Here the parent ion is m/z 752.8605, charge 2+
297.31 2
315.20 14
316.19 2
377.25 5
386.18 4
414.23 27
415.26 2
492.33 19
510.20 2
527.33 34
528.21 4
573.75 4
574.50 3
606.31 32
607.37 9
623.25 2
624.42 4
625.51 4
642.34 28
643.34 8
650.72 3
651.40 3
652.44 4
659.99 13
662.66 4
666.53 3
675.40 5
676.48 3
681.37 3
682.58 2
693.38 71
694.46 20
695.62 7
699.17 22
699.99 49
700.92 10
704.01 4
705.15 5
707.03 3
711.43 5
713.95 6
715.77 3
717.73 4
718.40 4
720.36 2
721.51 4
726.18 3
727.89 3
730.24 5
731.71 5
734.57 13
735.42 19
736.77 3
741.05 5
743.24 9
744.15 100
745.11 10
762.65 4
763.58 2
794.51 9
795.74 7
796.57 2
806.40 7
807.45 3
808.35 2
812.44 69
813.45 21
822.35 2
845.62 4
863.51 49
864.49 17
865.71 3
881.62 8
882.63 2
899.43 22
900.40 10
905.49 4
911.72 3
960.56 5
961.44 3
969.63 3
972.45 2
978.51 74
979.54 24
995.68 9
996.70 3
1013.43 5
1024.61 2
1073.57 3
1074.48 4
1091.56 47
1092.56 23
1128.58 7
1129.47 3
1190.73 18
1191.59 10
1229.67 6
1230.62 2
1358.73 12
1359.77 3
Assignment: DAQVLDGLSNDTEK (99%)
Precursor mass error: +0.8 ppm
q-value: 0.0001
Protein: Polyribonucleotide nucleotidyltransferase (pnp, A0AAC9QWQ6)
Position in protein: 357-370
Taxon: Eubacterium limosum
Peak labels:
- 377.25: y3
- 492.33: y4
- 606.31: y5
- 693.38: y6
- 806.40: y7
- 863.51: y8
- 978.51: y9
- 1091.56: y10
- 1190.73: y11
- 659.99: y12 2+
- 315.20: b3
- 414.23: b4
- 527.33: b5
- 642.34: b6
- 812.44: b8
- 899.43: b9
- 1128.58: b11
- 1229.67: b12
- 1358.73: b13
- 675.40: y6-H2O
- 960.56: y9-H2O
- 1073.57: y10-H2O
- 510.20: b5-NH3
- 624.42: b6-H2O
- 681.37: b7-H2O
- 794.51: b8-H2O
- 386.18: a4
- 744.15: precursor-H2O 2+
- 415.26: b4 isotope
- 528.21: b5 isotope
- 607.37: y5 isotope
- 643.34: b6 isotope
- 676.48: y6-H2O isotope
- 694.46: y6 isotope
- 807.45: y7 isotope
- 813.45: b8 isotope
- 864.49: y8 isotope
- 900.40: b9 isotope
- 979.54: y9 isotope
- 1092.56: y10 isotope
- 1129.47: b11 isotope
- 1191.59: y11 isotope
- 1230.62: b12 isotope
- 1359.77: b13 isotope

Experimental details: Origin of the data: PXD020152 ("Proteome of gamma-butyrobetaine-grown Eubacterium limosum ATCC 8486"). In terms of species, the sample is from Eubacterium limosum. Peptides were produced with trypsin as the protease. Instrument | Orbitrap Fusion. Fragment masses are of low resolution, good to about 0.5 m/z.